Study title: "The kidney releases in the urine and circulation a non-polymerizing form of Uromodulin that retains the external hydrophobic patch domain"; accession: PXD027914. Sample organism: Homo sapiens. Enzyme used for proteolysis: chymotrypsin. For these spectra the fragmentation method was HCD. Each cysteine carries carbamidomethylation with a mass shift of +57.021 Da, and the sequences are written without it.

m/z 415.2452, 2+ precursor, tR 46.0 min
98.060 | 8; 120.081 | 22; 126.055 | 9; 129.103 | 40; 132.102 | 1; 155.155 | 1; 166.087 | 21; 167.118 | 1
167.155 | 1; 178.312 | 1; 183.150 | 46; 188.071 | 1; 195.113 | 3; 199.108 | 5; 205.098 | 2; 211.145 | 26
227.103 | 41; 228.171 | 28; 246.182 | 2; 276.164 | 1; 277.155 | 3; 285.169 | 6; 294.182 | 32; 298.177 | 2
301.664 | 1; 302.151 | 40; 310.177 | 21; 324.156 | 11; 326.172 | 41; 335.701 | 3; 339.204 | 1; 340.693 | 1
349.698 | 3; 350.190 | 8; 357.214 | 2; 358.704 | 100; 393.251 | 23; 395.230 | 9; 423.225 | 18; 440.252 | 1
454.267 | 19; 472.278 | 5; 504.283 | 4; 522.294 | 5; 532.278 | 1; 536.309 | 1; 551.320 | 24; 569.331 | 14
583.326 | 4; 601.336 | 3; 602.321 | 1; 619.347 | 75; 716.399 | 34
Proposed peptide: IPPEVKF
Confidence: near certain
PTMs: none
Mass error: +1.6 ppm
Bonds covered: 6 of 6
Species: Homo sapiens
Matched peaks:
| m/z | ion |
|---|---|
| 120.081 | imm. F |
| 166.087 | y1 |
| 167.118 | internal PP-CO |
| 183.150 | a2 |
| 195.113 | internal PP |
| 199.108 | internal PE-CO |
| 211.145 | b2 |
| 227.103 | internal PE |
| 228.171 | internal VK |
| 277.155 | y2-NH3 |
| 294.182 | y2 |
| 301.664 | y5-NH3++ |
| 310.177 | y5++ |
| 324.156 | internal PPE |
| 326.172 | internal PEV |
| 339.204 | internal EVK-H2O |
| 349.698 | y6-H2O++ |
| 350.190 | y6-NH3++ |
| 357.214 | internal EVK |
| 358.704 | y6++ |
| 393.251 | y3 |
| 423.225 | internal PPEV |
| 454.267 | internal PEVK |
| 504.283 | y4-H2O |
| 522.294 | y4 |
| 536.309 | b5 |
| 551.320 | internal PPEVK |
| 601.336 | y5-H2O |
| 602.321 | y5-NH3 |
| 619.347 | y5 |
| 716.399 | y6 |